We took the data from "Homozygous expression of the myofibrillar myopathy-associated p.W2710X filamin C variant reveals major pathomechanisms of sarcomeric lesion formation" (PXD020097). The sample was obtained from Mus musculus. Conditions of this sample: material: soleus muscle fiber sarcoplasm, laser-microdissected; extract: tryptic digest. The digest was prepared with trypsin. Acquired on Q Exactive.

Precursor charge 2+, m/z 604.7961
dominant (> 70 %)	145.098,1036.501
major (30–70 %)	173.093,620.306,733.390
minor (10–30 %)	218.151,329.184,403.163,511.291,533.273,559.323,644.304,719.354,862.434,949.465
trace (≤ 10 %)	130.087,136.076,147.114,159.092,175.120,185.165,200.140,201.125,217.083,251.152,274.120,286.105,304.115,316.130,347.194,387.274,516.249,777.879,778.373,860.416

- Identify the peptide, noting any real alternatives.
  TASSELSWEAK
How sure: 0.99
Other candidates: -

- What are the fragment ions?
  a2 = 145.098, y9 = 1036.501, y5 = 620.306, b2 = 173.093, y6 = 733.390, y2 = 218.151, y8 = 949.465, y4 = 533.273, y3-H2O = 329.184, internal SWE = 403.163, y7 = 862.434, y1 = 147.114, imm. W = 159.092, internal SSE-H2O = 286.105, internal SW = 274.120, y3 = 347.194, internal SE = 217.083, y1-NH3 = 130.087, y2-H2O = 200.140, y4-NH3 = 516.249, internal WE = 316.130, y2-NH3 = 201.125, internal SSE = 304.115

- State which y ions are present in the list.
  y1, y2, y3, y4, y5, y6, y7, y8 and y9.

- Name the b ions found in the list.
  b2.